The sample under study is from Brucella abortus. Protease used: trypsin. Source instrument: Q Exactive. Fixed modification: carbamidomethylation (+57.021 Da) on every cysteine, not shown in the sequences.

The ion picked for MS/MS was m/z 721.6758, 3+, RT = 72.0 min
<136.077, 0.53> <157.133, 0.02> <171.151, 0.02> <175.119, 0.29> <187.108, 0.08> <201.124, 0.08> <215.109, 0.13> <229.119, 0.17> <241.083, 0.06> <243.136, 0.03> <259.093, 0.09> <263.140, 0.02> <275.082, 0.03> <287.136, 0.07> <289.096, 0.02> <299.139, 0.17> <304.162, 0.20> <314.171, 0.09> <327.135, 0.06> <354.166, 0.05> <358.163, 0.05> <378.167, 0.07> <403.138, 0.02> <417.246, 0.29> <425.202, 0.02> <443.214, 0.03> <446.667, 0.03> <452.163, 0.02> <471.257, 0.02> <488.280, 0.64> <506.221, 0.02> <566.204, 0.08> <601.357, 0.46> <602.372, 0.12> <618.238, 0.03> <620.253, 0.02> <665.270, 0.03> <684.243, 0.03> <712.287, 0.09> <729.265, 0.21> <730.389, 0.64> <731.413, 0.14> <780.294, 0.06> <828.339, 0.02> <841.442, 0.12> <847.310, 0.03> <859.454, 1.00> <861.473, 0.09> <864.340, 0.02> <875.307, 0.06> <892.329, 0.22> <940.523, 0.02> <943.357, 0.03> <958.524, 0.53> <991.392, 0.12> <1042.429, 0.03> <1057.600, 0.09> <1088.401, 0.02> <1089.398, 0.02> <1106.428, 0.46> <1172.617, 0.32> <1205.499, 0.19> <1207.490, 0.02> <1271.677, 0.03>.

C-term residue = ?
Arginine, written R.

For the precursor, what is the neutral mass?
M = (m/z − 1.00728) × 3 = 2162.006 Da.

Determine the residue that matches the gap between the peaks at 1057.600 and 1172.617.
The interval measures 115.017 and matches aspartate (D), residue mass 115.027.

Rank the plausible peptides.
YYGGCQYVDVVEELAIER
Probability: 99%

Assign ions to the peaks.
{"136.077": "immonium Y", "175.119": "y1", "201.124": "internal VE-CO", "229.119": "internal VE", "241.083": "internal EE-H2O", "243.136": "internal EL", "259.093": "internal EE", "263.140": "internal YV", "275.082": "internal GGC", "287.136": "y2-NH3", "289.096": "internal CQ", "299.139": "a2", "304.162": "y2", "314.171": "internal VDV", "327.135": "b2", "358.163": "internal VEE", "378.167": "internal YVD", "403.138": "internal GGCQ", "417.246": "y3", "443.214": "internal DVVE", "452.163": "internal CQY", "471.257": "y4-NH3", "488.280": "y4", "729.265": "b6", "841.442": "y7-H2O", "859.454": "y7", "864.340": "a7", "875.307": "b7-NH3", "892.329": "b7", "940.523": "y8-H2O", "958.524": "y8", "991.392": "b8", "1057.600": "y9", "1088.401": "b9-H2O", "1089.398": "b9-NH3", "1106.428": "b9", "1172.617": "y10", "1205.499": "b10", "1271.677": "y11"}